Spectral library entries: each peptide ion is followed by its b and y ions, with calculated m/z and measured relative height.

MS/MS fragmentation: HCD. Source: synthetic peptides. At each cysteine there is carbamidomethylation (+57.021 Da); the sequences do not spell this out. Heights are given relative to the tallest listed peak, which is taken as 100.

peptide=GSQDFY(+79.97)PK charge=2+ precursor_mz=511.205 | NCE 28
145.061, 19 = b2+
147.113, 8 = y1+
244.166, 79 = y2+
273.119, 2 = b3+
317.635, 3 = y4++
388.146, 5 = b4+
439.178, 8 = y6++
482.694, 2 = y7++
487.195, 36 = y3+
535.215, 2 = b5+
634.264, 56 = y4+
749.291, 100 = y5+

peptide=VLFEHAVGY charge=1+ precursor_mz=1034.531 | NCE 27
213.160, 3 = b2+
360.228, 3 = b3+
489.271, 4 = b4+
546.267, 22 = y5+
626.330, 38 = b5+
675.310, 5 = y6+
697.367, 100 = b6+
796.435, 72 = b7+
822.378, 7 = y7+
853.457, 18 = b8+

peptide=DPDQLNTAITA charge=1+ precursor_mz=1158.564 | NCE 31
191.103, 3 = y2+
213.087, 22 = b2+
328.114, 21 = b3+
456.173, 100 = b4+
569.257, 95 = b5+
683.299, 33 = b6+
784.347, 38 = b7+
855.384, 59 = b8+
968.468, 21 = b9+

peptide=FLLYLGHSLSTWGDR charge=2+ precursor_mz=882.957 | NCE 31
175.119, 22 = y1+
261.160, 93 = b2+
347.167, 9 = y3+
374.244, 48 = b3+
529.754, 11 = y9++
533.247, 7 = y4+
537.307, 11 = b4+
558.265, 12 = y10++
614.807, 16 = y11++
634.294, 8 = y5+
696.339, 20 = y12++
721.326, 20 = y6+
752.881, 20 = y13++
809.423, 3 = y14++
834.410, 20 = y7+
844.472, 5 = b7+
921.442, 57 = y8+
931.504, 3 = b8+
1058.501, 32 = y9+
1115.523, 100 = y10+
1228.607, 48 = y11+
1391.670, 30 = y12+
1504.754, 10 = y13+

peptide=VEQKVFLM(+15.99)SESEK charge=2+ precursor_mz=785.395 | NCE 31
147.113, 18 = y1+
229.118, 38 = b2+
276.155, 9 = y2+
357.177, 47 = b3+
363.187, 28 = y3+
485.272, 27 = b4+
492.230, 7 = y4+
579.262, 27 = y5+
584.340, 64 = b5+
607.310, 18 = y10++
647.821, 1 = b11++
671.340, 36 = y11++
726.297, 25 = y6+
731.409, 15 = b6+
735.861, 15 = y12++
839.382, 33 = y7+
844.493, 10 = b7+
986.450, 100 = y8+
991.528, 5 = b8+
1085.518, 69 = y9+
1207.603, 4 = b10+
1213.613, 24 = y10+
1341.672, 8 = y11+
1423.677, 3 = b12+

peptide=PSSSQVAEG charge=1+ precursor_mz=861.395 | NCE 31
185.092, 14 = b2+
272.124, 17 = b3+
359.156, 20 = b4+
487.215, 100 = b5+
586.283, 77 = b6+
657.320, 30 = b7+
786.363, 33 = b8+

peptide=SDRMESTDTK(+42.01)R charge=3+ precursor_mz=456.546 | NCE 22
175.119, 2 = y1+
203.066, 5 = b2+
223.640, 11 = y3++
281.153, 14 = y4++
310.129, 19 = b5++
331.677, 19 = y5++
345.224, 17 = y2+
353.645, 11 = b6++
359.167, 4 = b3+
375.193, 9 = y6++
404.169, 7 = b7++
446.272, 61 = y3+
461.682, 16 = b8++
490.208, 9 = b4+
512.206, 5 = b9++
561.299, 100 = y4+
583.285, 8 = y9++
619.250, 42 = b5+
640.799, 5 = y10++
662.347, 20 = y5+
706.282, 30 = b6+
749.379, 16 = y6+
807.330, 11 = b7+
922.357, 6 = b8+

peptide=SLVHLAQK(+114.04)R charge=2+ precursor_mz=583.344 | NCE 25
175.119, 7 = y1+
201.123, 22 = b2+
300.192, 5 = b3+
417.257, 6 = y2+
433.751, 100 = y6++
437.251, 26 = b4+
483.286, 50 = y7++
539.828, 5 = y8++
545.315, 12 = y3+
550.335, 30 = b5+
616.353, 57 = y4+
621.372, 8 = b6+
729.437, 49 = y5+
866.495, 41 = y6+
965.564, 6 = y7+
991.568, 5 = b8+

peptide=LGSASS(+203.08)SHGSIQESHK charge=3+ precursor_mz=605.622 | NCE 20
171.113, 33 = b2+
258.145, 11 = b3+
329.182, 12 = b4+
371.204, 6 = y3+
555.270, 4 = y10++
700.326, 16 = y11++
743.842, 42 = y12++
779.361, 31 = y13++
822.877, 100 = y14++
851.387, 90 = y15++

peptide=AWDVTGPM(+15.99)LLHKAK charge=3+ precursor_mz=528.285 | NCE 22
258.124, 28 = b2+
373.151, 9 = b3+
472.219, 2 = b4+
477.284, 2 = y8++
505.794, 9 = y9++
556.318, 23 = y10++
573.267, 1 = b5+
605.852, 15 = y11++
663.366, 100 = y12++
756.406, 3 = y13++